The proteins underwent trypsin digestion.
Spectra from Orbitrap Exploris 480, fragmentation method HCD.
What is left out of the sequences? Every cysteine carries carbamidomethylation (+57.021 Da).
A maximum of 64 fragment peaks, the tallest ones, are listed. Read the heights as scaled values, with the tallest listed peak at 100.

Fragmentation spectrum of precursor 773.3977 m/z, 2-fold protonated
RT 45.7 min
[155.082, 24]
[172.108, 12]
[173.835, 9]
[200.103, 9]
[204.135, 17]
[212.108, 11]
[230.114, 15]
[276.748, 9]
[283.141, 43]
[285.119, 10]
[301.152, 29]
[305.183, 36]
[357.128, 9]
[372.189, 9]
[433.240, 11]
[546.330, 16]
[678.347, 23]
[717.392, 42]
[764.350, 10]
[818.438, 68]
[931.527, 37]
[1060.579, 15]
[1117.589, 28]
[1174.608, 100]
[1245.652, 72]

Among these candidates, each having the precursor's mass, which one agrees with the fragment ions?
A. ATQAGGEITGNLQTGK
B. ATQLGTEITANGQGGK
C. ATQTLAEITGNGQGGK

It's A: ATQAGGEITGNLQTGK.

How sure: 99%
Identified fragments:
155.082 → b2-H2O
172.108 → internal-QA-CO
200.103 → internal-QA
204.135 → y2
230.114 → internal-TQ
283.141 → b3-H2O
301.152 → b3
305.183 → y3
372.189 → b4
433.240 → y4
546.330 → y5
678.347 → y14-H2O^2
717.392 → y7
818.438 → y8
931.527 → y9
1060.579 → y10
1117.589 → y11
1174.608 → y12
1245.652 → y13